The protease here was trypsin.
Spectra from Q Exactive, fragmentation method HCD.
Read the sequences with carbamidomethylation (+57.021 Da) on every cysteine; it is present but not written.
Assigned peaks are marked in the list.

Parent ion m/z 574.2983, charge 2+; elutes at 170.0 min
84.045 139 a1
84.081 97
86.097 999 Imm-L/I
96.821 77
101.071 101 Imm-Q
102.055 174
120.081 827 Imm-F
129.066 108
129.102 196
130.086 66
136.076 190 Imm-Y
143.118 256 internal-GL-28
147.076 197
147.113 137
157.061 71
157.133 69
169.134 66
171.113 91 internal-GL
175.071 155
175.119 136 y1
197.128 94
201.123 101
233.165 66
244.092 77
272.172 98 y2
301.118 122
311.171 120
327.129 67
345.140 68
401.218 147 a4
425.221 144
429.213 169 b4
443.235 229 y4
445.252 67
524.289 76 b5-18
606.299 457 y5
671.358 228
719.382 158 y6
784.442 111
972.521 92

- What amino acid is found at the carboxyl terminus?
  That is arginine (R).

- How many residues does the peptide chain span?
  It has 10 residues.

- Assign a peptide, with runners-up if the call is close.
  #1 [Gln->pyro-Glu]-QGLFLYGNPR - 0.99

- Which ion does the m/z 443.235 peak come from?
  That peak, m/z 443.235, is y4: the last 4 residues (GNPR), charge 1+.